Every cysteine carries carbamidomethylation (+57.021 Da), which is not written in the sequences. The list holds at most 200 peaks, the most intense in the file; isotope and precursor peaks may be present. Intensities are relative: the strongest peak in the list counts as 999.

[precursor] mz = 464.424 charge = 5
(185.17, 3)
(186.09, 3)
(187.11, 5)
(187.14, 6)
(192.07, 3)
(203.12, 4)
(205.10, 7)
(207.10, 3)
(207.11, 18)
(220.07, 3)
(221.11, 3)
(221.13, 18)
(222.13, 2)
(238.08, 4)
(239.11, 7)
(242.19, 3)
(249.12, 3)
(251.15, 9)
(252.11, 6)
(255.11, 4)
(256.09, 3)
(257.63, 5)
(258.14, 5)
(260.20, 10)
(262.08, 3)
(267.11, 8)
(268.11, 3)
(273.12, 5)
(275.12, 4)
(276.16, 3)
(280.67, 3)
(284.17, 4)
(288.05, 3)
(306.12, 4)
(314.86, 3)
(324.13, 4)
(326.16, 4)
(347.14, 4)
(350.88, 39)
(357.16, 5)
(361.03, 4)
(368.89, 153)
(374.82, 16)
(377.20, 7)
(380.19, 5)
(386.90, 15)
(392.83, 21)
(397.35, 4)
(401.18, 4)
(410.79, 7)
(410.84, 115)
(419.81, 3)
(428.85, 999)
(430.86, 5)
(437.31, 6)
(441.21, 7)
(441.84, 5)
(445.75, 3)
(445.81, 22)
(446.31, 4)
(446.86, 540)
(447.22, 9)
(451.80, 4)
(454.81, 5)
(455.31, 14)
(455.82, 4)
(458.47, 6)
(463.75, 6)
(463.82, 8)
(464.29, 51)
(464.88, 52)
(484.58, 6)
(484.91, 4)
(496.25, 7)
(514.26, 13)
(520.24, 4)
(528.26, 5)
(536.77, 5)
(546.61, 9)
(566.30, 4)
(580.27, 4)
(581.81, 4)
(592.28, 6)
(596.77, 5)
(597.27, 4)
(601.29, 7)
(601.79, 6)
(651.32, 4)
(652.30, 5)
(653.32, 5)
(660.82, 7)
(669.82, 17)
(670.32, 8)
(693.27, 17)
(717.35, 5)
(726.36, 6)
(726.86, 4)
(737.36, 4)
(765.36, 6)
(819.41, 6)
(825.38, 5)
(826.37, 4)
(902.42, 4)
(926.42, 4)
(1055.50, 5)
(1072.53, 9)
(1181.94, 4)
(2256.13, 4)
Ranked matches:
1) GNTFTCSVLHEGLHNHHTEK (possible, 60%)
Neutral mass: 2317.084 Da
Matched peaks: y2 276.16, y3 377.20, y4 514.26, y4 2+ 257.63, y5 651.32, y5 2+ 326.16, y6 765.36, y7 902.42, y9 1072.53, y9 2+ 536.77, y10 2+ 601.29, y11 2+ 669.82, y12 2+ 726.36, y12 3+ 484.58, y14 2+ 819.41, y14 3+ 546.61, b3 273.12, b12 2+ 652.30, y2-H2O 258.14, y4-H2O 496.25, y4-NH3 2+ 249.12, y9-NH3 1055.50, y9-NH3 2+ 528.26, y10-H2O 2+ 592.28, y11-H2O 2+ 660.82, y12-H2O 2+ 717.35, b3-H2O 255.11, b3-NH3 256.09, b15-H2O 2+ 825.38, p 4+ 580.27, y10 2+ iso1 601.79, y11 2+ iso1 670.32, y12 2+ iso1 726.86

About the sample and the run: The sample was obtained from Homo sapiens. Recorded for this sample: strain: HUDEP-2. Peptides were produced with trypsin as the protease. Instrument and fragmentation method: Q Exactive, HCD.